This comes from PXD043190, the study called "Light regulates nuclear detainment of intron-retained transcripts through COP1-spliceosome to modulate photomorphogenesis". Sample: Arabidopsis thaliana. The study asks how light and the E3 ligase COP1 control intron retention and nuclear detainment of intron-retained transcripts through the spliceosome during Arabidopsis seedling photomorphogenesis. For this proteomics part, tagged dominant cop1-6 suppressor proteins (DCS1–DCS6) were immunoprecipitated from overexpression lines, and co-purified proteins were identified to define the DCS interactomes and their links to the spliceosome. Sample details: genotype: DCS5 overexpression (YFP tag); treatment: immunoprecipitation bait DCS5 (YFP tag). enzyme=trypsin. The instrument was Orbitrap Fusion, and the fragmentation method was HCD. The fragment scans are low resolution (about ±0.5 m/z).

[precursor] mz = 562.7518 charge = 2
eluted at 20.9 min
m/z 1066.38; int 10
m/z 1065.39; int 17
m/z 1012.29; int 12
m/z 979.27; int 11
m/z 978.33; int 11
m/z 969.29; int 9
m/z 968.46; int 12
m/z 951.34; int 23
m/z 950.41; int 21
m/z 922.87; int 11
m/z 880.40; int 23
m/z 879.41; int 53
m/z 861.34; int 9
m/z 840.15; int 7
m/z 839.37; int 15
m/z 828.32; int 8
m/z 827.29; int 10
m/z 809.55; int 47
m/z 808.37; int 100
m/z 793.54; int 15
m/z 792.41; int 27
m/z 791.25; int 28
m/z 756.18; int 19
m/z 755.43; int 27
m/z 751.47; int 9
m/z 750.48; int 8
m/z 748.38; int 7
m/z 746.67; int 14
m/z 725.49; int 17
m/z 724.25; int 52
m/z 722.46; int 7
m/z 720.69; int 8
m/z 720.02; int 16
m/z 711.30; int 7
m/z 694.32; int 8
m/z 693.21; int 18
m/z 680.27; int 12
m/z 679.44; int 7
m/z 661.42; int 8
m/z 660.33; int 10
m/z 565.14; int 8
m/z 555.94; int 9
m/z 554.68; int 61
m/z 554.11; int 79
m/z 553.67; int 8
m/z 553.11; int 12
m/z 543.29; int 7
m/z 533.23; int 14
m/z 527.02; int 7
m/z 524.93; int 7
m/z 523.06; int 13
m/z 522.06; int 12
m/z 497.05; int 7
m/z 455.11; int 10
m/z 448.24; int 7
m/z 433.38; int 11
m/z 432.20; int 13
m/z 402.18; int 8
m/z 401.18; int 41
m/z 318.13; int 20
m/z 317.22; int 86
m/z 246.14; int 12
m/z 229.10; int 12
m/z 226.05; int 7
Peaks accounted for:
246.14  y2 +AR
317.22  y3 +A
432.20  y4 +D
724.25  y6 +YE
839.37  y7 +D
968.46  y8 +E
401.18  b3 +RED
693.21  b5 +YE
808.37  b6 +D
879.41  b7 +A
950.41  b8 +A
229.10  y2-NH3
543.29  y5-H2O
951.34  y8-NH3
791.25  b6-NH3
861.34  b7-H2O
554.11  parent-H2O²⁺
554.68  parent-NH3²⁺
402.18  b3 M+1
694.32  b5 M+1
809.55  b6 M+1
880.40  b7 M+1
969.29  y8 M+1
Proposed peptide: REDYEDAAR
Assignment confidence: high, 99%
Lower-ranked matches: none close
Theoretical neutral mass: 1123.4894 Da | Mass error: -0.3 ppm | Intensity explained: 61% | Measured neutral mass: 1123.489 Da | Order taken from the database: Y4-E5